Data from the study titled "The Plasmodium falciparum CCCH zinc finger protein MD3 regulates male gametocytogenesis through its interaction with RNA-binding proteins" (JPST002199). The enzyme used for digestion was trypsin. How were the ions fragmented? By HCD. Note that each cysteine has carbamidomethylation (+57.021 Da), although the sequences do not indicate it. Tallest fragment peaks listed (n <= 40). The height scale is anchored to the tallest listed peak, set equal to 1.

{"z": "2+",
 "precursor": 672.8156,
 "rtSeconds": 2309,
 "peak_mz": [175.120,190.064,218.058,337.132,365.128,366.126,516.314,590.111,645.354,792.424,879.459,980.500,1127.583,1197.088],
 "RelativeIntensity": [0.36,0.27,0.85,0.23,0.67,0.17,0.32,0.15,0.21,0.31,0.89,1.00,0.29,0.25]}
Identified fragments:
175.120 → y(1)
190.064 → a(2)
218.058 → b(2)
337.132 → a(3)
365.128 → b(3)
516.314 → y(4)
645.354 → y(5)
792.424 → y(6)
879.459 → y(7)
980.500 → y(8)
1127.583 → y(9)
Peptide call: CGFTSFEELVR (0.99)
Mods: only the fixed ones; Molecular formula: C59H89N15O19S; Calculated mass: 1343.6180 Da; Precursor mass error: -1.0 ppm; Share of listed intensity explained: 90%; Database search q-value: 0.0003; Residues the ladder does not order: C1-G2, E8-V10